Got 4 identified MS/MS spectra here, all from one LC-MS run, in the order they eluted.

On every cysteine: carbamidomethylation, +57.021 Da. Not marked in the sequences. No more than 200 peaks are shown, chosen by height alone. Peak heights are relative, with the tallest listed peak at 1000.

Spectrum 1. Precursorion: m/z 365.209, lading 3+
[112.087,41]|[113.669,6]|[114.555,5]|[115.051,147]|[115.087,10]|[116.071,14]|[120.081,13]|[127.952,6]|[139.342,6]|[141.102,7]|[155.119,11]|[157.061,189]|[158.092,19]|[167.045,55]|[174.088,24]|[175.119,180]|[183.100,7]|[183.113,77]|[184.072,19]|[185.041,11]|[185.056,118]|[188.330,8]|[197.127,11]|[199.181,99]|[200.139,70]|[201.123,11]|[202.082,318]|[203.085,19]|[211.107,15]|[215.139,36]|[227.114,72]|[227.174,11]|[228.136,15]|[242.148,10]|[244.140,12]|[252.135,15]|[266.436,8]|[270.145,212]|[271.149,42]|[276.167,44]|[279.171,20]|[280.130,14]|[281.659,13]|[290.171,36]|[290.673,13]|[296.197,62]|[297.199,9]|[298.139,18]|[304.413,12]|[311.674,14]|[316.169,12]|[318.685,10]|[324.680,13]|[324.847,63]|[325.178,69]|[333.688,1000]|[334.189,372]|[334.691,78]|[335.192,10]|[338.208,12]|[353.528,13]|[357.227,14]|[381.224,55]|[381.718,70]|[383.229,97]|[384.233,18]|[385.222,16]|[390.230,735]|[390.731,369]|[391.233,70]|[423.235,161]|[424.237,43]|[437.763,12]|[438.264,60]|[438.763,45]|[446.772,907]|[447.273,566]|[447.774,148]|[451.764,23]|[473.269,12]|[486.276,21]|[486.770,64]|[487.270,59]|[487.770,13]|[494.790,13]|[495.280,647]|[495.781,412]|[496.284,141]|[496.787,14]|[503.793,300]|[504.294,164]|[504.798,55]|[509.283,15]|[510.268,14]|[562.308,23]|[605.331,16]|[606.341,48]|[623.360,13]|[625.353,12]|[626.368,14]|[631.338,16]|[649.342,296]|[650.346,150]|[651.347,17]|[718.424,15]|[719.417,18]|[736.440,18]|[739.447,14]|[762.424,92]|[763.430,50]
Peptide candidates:
#1 SNLLSRFTR, very strong, 99%
Modified residues: none
Elemental formula: C47H80N16O14
Share of listed intensity explained: 82%
Explained peaks:
mz,ion
175.12,y1
276.17,y2
423.24,y3
290.17,y4^2
333.69,y5^2
390.23,y6^2
446.77,y7^2
503.79,y8^2
202.08,b2
158.09,y1-NH3
562.31,y4-NH3
281.66,y4-NH3^2
649.34,y5-NH3
324.68,y5-H2O^2
325.18,y5-NH3^2
762.42,y6-NH3
381.22,y6-H2O^2
381.72,y6-NH3^2
437.76,y7-H2O^2
494.79,y8-H2O^2
495.28,y8-NH3^2
184.07,b2-H2O
185.06,b2-NH3
298.14,b3-NH3
174.09,a2
183.11,int LS-H2O
199.18,int LL-CO
200.14,int NL-CO
201.12,int LS
227.17,int LL
228.14,int NL
244.14,int SR
357.23,int LSR
504.29,int LSRF
112.09,imm(R-NH3)
120.08,imm(F)
203.09,b2 13C
290.67,y4^2 13C
334.19,y5^2 13C
334.69,y5^2 13C2
335.19,y5^2 13C3
390.73,y6^2 13C
391.23,y6^2 13C2
424.24,y3 13C
447.27,y7^2 13C
447.77,y7^2 13C2
495.78,y8-NH3^2 13C
496.28,y8-NH3^2 13C2
496.79,y8-NH3^2 13C3
650.35,y5-NH3 13C
651.35,y5-NH3 13C2
763.43,y6-NH3 13C

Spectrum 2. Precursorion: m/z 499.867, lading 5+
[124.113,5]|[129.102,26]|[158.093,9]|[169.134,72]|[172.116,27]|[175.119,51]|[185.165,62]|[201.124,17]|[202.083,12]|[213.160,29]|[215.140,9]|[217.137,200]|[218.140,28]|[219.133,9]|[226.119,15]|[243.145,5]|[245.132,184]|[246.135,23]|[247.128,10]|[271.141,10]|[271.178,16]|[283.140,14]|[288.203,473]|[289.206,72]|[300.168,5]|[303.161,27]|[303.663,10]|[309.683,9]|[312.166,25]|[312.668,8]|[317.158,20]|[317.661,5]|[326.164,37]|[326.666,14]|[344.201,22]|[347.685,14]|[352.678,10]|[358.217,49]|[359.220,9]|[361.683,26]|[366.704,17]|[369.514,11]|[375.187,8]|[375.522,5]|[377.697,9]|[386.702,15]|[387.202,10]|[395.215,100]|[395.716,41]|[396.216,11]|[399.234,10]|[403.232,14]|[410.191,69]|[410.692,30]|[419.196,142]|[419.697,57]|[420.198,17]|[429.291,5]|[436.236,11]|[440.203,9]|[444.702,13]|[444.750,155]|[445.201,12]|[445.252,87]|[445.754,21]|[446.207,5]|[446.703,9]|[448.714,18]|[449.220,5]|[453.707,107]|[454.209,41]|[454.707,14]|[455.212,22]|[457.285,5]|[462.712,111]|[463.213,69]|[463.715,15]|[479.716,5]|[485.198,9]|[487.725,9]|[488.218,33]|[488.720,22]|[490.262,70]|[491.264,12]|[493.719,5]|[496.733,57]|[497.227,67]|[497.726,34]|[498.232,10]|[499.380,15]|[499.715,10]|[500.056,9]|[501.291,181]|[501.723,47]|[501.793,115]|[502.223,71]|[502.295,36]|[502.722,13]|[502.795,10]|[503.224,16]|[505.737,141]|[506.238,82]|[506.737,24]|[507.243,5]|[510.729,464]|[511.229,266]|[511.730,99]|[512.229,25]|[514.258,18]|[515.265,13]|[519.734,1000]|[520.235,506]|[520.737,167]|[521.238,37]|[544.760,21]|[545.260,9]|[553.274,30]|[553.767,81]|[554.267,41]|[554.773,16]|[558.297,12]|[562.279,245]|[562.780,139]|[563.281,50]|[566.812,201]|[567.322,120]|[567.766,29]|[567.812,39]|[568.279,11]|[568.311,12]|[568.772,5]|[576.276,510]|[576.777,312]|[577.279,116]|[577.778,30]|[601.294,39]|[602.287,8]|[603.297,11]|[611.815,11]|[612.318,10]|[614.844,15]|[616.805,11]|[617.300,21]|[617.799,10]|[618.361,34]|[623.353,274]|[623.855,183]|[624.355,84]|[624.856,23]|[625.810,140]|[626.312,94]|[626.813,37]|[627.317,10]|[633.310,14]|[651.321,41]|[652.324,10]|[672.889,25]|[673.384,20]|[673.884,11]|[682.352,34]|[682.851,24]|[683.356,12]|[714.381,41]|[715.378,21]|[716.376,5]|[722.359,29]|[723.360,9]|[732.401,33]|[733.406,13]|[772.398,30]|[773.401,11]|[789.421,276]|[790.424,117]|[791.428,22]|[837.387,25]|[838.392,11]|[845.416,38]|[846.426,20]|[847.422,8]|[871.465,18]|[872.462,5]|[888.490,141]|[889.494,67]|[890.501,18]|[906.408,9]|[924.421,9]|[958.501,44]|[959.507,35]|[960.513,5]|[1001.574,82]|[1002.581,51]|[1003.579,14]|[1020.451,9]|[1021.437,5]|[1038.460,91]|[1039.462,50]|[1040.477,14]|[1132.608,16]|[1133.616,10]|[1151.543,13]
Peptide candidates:
#1 ELRDHADSNIVIMLVGNKSDLR, very strong, 99%
Modified residues: none
Elemental formula: C105H179N33O35S
Share of listed intensity explained: 77%
Explained peaks:
mz,ion
175.12,y1
288.20,y2
403.23,y3
490.26,y4
618.36,y5
309.68,y5^2
732.40,y6
366.70,y6^2
789.42,y7
395.22,y7^2
888.49,y8
444.75,y8^2
1001.57,y9
1132.61,y10
566.81,y10^2
623.35,y11^2
672.89,y12^2
399.23,b3
514.26,b4
651.32,b5
326.16,b5^2
722.36,b6
361.68,b6^2
837.39,b7
419.20,b7^2
924.42,b8
462.71,b8^2
1038.46,b9
519.73,b9^2
1151.54,b10
576.28,b10^2
625.81,b11^2
682.35,b12^2
158.09,y1-NH3
271.18,y2-NH3
772.40,y7-NH3
386.70,y7-NH3^2
871.47,y8-NH3
436.24,y8-NH3^2
558.30,y10-NH3^2
614.84,y11-NH3^2
633.31,b5-H2O
317.16,b5-H2O^2
352.68,b6-H2O^2
410.19,b7-H2O^2
906.41,b8-H2O
453.71,b8-H2O^2
1020.45,b9-H2O
1021.44,b9-NH3
510.73,b9-H2O^2
567.77,b10-NH3^2
616.81,b11-H2O^2
617.30,b11-NH3^2
215.14,a2
185.17,int IV-CO
202.08,int SN
213.16,int IV
217.14,int IM-CO
243.15,int NK
245.13,int IM
271.14,int VGN
300.17,int GNK
344.20,int VIM
358.22,int IML
387.20,int GNKS
445.20,int NKSD
457.29,int IVIM
218.14,int IM-CO 13C
246.14,int IM 13C
289.21,y2 13C
317.66,b5-H2O^2 13C
326.67,b5^2 13C
359.22,int IML 13C
395.72,y7^2 13C
396.22,y7^2 13C2
410.69,b7-H2O^2 13C
419.70,b7^2 13C
420.20,b7^2 13C2
445.25,y8^2 13C
445.75,y8^2 13C2
446.21,int NKSD 13C
454.21,b8-H2O^2 13C
454.71,b8-H2O^2 13C2
463.21,b8^2 13C
463.72,b8^2 13C2
491.26,y4 13C
511.23,b9-H2O^2 13C
511.73,b9-H2O^2 13C2
512.23,b9-H2O^2 13C3
520.24,b9^2 13C
520.74,b9^2 13C2
521.24,b9^2 13C3
576.78,b10^2 13C
577.28,b10^2 13C2
577.78,b10^2 13C3
617.80,b11-NH3^2 13C
623.86,y11^2 13C
624.36,y11^2 13C2
624.86,y11^2 13C3
626.31,b11^2 13C
626.81,b11^2 13C2
627.32,b11^2 13C3
652.32,b5 13C
682.85,b12^2 13C
683.36,b12^2 13C2
723.36,b6 13C
733.41,y6 13C
773.40,y7-NH3 13C
790.42,y7 13C
791.43,y7 13C2
838.39,b7 13C
872.46,y8-NH3 13C
889.49,y8 13C
890.50,y8 13C2
1002.58,y9 13C
1003.58,y9 13C2
1039.46,b9 13C
1133.62,y10 13C

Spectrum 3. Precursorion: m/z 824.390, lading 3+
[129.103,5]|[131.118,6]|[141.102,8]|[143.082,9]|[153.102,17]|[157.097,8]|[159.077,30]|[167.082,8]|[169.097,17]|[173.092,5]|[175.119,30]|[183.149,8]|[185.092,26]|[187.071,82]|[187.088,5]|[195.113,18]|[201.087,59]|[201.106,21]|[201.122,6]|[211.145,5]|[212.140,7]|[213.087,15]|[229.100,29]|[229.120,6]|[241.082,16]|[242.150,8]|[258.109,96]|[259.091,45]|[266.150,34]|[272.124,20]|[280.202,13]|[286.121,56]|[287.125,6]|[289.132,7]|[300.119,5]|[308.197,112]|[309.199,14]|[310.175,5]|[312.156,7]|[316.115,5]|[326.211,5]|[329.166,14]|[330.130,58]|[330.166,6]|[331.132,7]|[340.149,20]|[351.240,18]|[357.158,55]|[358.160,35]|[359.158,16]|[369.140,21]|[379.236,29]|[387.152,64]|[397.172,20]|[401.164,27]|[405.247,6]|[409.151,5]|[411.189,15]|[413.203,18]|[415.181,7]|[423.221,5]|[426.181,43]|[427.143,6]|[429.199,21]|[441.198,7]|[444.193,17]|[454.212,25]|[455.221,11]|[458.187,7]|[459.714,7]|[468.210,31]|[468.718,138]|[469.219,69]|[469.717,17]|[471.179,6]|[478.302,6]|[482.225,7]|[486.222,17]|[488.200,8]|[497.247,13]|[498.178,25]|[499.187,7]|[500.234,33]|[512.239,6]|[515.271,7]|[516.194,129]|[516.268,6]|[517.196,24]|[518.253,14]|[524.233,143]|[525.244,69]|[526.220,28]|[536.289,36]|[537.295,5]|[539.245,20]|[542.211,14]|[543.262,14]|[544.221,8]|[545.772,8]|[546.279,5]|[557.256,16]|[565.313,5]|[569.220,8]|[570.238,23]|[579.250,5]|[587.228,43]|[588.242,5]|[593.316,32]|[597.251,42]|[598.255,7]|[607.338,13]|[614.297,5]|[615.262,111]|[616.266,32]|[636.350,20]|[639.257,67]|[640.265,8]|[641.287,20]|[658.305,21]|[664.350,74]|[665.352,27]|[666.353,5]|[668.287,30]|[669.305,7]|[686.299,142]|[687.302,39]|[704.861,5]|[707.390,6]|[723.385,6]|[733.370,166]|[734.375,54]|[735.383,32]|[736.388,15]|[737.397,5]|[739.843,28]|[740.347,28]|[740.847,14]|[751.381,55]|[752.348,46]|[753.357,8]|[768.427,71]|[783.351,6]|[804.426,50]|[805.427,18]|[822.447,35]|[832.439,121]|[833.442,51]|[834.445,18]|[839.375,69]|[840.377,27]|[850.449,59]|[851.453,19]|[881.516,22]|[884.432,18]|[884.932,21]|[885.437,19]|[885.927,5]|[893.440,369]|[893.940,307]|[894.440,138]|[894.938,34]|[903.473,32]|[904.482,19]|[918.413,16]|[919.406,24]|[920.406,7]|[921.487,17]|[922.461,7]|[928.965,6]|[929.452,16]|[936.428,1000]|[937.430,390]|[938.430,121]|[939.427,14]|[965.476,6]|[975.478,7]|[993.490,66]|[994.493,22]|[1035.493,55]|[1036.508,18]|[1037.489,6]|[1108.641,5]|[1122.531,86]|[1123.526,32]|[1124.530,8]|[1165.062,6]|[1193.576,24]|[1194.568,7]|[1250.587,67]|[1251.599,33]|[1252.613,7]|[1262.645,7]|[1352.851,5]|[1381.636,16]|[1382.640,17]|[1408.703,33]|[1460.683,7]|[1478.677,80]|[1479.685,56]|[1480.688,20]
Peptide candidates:
#1 DAAEEVAPPLPMGASVPSIDSMMR, very strong, 99%
Modified residues: none
Elemental formula: C104H171N27O36S3
Share of listed intensity explained: 75%
Species: Homo sapiens
Explained peaks:
mz,ion
175.12,y1
524.23,y4
639.26,y5
752.35,y6
839.38,y7
936.43,y8
468.72,y8^2
1035.49,y9
518.25,y9^2
1122.53,y10
1193.58,y11
1250.59,y12
1381.64,y13
1478.68,y14
739.84,y14^2
893.44,y17^2
928.97,y18^2
187.07,b2
258.11,b3
387.15,b4
516.19,b5
615.26,b6
686.30,b7
783.35,b8
993.49,b10
289.13,y2-NH3
411.19,y7-H2O^2
918.41,y8-H2O
919.41,y8-NH3
459.71,y8-H2O^2
1460.68,y14-H2O
884.43,y17-H2O^2
369.14,b4-H2O
597.25,b6-H2O
668.29,b7-H2O
975.48,b10-H2O
159.08,a2
359.16,a4
488.20,a5
658.31,a7
141.10,int AP-CO
143.08,int AA
157.10,int PS-CO
167.08,int PS-H2O
169.10,int AP
173.09,int AE-CO
183.15,int PL-CO
185.09,int PS
195.11,int PP
201.09,int AE
201.11,int PM-CO
201.12,int SI
211.15,int PL
229.10,int PM
229.12,int EV
241.08,int EE-H2O
259.09,int EE
266.15,int APP
272.12,int AAE
286.12,int PMG
308.20,int PPL
330.13,int AEE
340.15,int EEV-H2O
357.16,int PMGA
358.16,int EEV
379.24,int APPL
401.16,int AAEE
405.25,int PPLP
413.20,int PSID
429.20,int AEEV
444.19,int PMGAS
500.23,int PSIDS
536.29,int PPLPM
543.26,int PMGASV
593.32,int PPLPMG
287.13,int PMG 13C
309.20,int PPL 13C
331.13,int AEE 13C
469.22,y8^2 13C
469.72,y8^2 13C2
517.20,b5 13C
537.30,int PPLPM 13C
598.26,b6-H2O 13C
616.27,b6 13C
640.27,y5 13C
687.30,b7 13C
740.35,y14^2 13C
740.85,y14^2 13C2
753.36,y6 13C
840.38,y7 13C
884.93,y17-H2O^2 13C
885.44,y17-H2O^2 13C2
893.94,y17^2 13C
894.44,y17^2 13C2
894.94,y17^2 13C3
920.41,y8-NH3 13C
937.43,y8 13C
938.43,y8 13C2
939.43,y8 13C3
994.49,b10 13C
1123.53,y10 13C
1124.53,y10 13C2
1251.60,y12 13C
1382.64,y13 13C
1479.69,y14 13C
1480.69,y14 13C2

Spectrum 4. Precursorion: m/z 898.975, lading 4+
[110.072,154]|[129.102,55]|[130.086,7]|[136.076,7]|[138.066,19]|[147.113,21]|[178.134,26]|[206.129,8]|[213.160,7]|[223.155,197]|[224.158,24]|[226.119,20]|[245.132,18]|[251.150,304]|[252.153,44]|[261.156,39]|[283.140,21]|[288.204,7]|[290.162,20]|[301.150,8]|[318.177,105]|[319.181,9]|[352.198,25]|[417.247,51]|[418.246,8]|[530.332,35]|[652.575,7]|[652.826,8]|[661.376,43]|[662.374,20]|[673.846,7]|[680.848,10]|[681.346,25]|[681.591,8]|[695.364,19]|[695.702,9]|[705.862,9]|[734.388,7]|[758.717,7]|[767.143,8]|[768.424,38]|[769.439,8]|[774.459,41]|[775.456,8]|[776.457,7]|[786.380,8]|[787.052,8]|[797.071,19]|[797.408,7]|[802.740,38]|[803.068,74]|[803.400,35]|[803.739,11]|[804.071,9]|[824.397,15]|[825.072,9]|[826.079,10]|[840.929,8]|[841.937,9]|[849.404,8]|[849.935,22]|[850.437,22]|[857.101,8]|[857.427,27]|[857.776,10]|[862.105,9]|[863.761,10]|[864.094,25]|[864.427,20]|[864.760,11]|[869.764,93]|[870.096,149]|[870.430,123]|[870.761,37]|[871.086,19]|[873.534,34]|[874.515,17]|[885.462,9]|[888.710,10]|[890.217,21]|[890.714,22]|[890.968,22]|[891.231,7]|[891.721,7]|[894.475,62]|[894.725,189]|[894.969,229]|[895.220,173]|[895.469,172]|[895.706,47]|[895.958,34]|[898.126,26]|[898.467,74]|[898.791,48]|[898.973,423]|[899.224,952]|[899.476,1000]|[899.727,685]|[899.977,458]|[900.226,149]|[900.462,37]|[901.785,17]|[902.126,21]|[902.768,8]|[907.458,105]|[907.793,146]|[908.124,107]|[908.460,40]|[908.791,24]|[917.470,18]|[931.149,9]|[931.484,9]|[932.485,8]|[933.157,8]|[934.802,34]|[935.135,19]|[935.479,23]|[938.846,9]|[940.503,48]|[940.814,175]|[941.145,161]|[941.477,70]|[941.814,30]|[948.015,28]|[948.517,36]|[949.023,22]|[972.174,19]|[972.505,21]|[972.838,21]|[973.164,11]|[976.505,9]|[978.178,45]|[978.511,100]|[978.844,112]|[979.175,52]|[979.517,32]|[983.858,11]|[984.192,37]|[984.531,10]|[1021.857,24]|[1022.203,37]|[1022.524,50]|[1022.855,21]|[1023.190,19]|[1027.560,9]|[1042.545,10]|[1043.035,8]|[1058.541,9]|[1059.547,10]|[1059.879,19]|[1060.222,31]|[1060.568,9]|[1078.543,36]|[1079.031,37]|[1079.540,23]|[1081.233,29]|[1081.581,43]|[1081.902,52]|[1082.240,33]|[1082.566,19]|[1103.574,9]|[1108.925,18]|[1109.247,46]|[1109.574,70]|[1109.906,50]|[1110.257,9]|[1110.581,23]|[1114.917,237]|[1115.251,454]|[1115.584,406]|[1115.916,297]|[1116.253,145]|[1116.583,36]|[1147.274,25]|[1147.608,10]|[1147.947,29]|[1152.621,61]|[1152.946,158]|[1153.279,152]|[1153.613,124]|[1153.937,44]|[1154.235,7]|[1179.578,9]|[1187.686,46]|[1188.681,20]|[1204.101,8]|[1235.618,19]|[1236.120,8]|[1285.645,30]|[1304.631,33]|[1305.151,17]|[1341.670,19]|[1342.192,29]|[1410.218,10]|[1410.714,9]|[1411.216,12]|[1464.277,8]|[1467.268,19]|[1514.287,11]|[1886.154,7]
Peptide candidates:
#1 HLTYENVERWLKELRDHADSNIVIMLVGNK, very strong, 99%
Modified residues: none
Elemental formula: C159H254N46O47S
Share of listed intensity explained: 72%
Explained peaks:
mz,ion
147.11,y1
261.16,y2
318.18,y3
417.25,y4
530.33,y5
661.38,y6
774.46,y7
873.53,y8
1187.69,y11
948.02,y17^2
983.86,y25^3
1081.23,y27^3
1114.92,y28^3
1152.62,y29^3
251.15,b2
352.20,b3
857.43,b7
849.94,b13^2
802.74,b19^3
869.76,b21^3
907.46,b22^3
1410.22,b23^2
978.18,b24^3
1021.86,b25^3
1059.55,b26^3
129.10,y1-H2O
130.09,y1-NH3
301.15,y3-NH3
840.93,b13-H2O^2
223.16,a2
894.48,precursor-H2O^4
894.73,precursor-NH3^4
898.97,precursor^4
213.16,int IV
245.13,int IM
110.07,imm(H)
136.08,imm(Y)
224.16,a2 13C
252.15,b2 13C
319.18,y3 13C
418.25,y4 13C
662.37,y6 13C
775.46,y7 13C
776.46,y7 13C2
803.07,b19^3 13C
803.40,b19^3 13C2
803.74,b19^3 13C3
850.44,b13^2 13C
870.10,b21^3 13C
870.43,b21^3 13C2
870.76,b21^3 13C3
894.97,precursor-NH3^4 13C
895.22,precursor-NH3^4 13C2
895.47,precursor-NH3^4 13C3
899.22,precursor^4 13C
899.48,precursor^4 13C2
899.73,precursor^4 13C3
907.79,b22^3 13C
908.12,b22^3 13C2
908.46,b22^3 13C3
948.52,y17^2 13C
949.02,y17^2 13C2
978.51,b24^3 13C
978.84,b24^3 13C2
979.18,b24^3 13C3
984.19,y25^3 13C
984.53,y25^3 13C2
1059.88,b26^3 13C
1060.22,b26^3 13C2
1115.25,y28^3 13C
1115.58,y28^3 13C2
1115.92,y28^3 13C3
1152.95,y29^3 13C
1153.28,y29^3 13C2
1153.61,y29^3 13C3
1188.68,y11 13C
1410.71,b23^2 13C
1411.22,b23^2 13C2

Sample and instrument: The sample was taken from Homo sapiens. Peptides were generated by digestion with trypsin. The technique used to fragment the peptides was HCD.